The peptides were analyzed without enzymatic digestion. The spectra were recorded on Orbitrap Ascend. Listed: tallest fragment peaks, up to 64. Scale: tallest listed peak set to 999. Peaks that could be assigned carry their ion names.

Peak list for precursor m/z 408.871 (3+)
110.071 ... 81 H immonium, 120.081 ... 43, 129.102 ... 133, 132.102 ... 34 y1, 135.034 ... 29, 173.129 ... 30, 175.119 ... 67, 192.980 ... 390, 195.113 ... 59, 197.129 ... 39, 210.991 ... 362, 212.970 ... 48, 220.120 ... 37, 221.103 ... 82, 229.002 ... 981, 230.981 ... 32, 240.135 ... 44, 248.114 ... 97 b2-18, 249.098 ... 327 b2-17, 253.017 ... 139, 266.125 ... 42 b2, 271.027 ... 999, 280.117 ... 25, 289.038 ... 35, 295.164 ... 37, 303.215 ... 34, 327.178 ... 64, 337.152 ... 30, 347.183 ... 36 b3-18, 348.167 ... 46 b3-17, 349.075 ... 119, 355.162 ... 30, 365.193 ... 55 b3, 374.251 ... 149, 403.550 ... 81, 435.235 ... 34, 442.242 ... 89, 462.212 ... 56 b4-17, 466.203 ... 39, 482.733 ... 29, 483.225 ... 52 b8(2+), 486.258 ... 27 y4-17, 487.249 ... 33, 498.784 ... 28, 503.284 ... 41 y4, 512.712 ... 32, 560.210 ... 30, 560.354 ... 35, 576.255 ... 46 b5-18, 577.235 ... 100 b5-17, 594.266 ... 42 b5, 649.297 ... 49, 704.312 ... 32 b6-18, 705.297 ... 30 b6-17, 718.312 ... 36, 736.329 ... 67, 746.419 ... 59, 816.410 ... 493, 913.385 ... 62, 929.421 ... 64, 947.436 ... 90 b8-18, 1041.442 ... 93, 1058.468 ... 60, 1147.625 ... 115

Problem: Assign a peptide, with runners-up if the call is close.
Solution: QHVNDQKDQL (0.99)

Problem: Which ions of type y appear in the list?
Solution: y1 and y4.

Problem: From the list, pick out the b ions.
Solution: b2, b3, b5 and b8.

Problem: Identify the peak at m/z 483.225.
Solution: The ion b8(2+) gives the peak at m/z 483.225; it corresponds to the first 8 residues (QHVNDQKD), charge 2+.

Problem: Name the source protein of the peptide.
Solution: Cingulin (CGN, Q9P2M7), residues 1094 to 1103.